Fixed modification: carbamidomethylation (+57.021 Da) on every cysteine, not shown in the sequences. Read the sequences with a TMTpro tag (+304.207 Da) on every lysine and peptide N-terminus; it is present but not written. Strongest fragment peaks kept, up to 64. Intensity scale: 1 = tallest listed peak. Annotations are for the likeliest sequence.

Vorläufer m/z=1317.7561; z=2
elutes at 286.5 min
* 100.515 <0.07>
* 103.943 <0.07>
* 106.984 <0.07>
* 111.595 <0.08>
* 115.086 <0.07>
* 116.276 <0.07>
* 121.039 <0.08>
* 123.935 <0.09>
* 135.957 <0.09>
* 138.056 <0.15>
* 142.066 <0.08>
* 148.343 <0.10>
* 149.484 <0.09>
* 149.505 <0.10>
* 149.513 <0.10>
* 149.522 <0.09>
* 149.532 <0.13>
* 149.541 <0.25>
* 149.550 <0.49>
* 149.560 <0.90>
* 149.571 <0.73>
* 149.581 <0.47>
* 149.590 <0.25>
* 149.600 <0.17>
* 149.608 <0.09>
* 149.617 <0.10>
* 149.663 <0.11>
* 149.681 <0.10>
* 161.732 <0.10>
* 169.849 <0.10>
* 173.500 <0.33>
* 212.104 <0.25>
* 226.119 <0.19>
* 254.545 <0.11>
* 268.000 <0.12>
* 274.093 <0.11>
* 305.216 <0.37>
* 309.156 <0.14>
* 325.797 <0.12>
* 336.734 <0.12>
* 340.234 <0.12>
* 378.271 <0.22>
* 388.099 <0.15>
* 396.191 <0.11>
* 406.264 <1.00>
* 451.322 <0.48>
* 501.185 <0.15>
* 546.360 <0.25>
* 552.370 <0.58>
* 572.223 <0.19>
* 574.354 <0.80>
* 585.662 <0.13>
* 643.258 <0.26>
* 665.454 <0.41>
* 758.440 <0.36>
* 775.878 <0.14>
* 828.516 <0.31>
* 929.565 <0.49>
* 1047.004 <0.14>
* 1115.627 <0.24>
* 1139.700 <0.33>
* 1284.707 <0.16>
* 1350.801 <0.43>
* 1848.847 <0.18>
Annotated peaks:
m/z 451.322: y1+
m/z 552.370: y2+
m/z 665.454: y3+
m/z 828.516: y4+
m/z 929.565: y5+
m/z 1139.700: y7+
m/z 1350.801: y9+
m/z 406.264: b1+
m/z 574.354: b3+
m/z 758.440: b5+
m/z 1284.707: b10+
m/z 378.271: a1+
m/z 546.360: a3+
m/z 309.156: internal-PNP
m/z 305.216: whole tag
Top hit: TPAPSPQTSLPNPITYLTK
Est. probability: 99%
Mods: only the fixed ones; Monoisotopic mass: 2633.4925 Da; Mass error: +1.9 ppm; Intensity explained: 43%; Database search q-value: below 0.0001; Organism: Mus musculus; Observed mass: 2633.498 Da; Residues the ladder does not order: P2-A3, P4-S5, P6-L10, P11-N12, P13-I14

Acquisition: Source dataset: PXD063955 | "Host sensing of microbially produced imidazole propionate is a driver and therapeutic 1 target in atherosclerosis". The sample originates from Mus musculus. Peptides were generated by digestion with trypsin. Instrument used: Orbitrap Fusion. Fragmentation used: HCD.